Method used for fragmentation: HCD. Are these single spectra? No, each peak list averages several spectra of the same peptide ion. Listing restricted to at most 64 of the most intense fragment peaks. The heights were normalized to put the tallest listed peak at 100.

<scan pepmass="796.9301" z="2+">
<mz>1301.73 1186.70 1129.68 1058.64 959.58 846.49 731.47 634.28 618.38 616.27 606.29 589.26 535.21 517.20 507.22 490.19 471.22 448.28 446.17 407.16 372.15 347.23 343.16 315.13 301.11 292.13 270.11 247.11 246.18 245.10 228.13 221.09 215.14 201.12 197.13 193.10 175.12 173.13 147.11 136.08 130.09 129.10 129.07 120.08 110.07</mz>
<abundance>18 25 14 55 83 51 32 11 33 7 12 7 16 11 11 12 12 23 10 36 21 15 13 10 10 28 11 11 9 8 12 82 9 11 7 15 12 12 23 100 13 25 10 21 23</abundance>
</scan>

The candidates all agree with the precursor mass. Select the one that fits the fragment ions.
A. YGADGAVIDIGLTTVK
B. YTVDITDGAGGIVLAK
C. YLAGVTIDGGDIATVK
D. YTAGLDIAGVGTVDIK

Answer: A
Matched ions (b and y): 17 for A, 1 for B, 3 for C and 1 for D.

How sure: near certain
Interpreted peaks: {"internal GA": 129.07, "y1-H2O": 129.10, "y1-NH3": 130.09, "Y immonium": 136.08, "y1": 147.11, "internal TV-CO": 173.13, "a2": 193.10, "internal LT-H2O": 197.13, "internal TV": 201.12, "internal LT": 215.14, "b2": 221.09, "internal GAV": 228.13, "y2": 246.18, "b3": 292.13, "internal GADG": 301.11, "internal ADGA": 315.13, "internal DGAV": 343.16, "y3": 347.23, "b4": 407.16, "b5-H2O": 446.17, "y4": 448.28, "a6": 507.22, "b6-H2O": 517.20, "b6": 535.21, "a7": 606.29, "b7-H2O": 616.27, "y6": 618.38, "b7": 634.28, "y7": 731.47, "y8": 846.49, "y9": 959.58, "y10": 1058.64, "y11": 1129.68, "y12": 1186.70, "y13": 1301.73}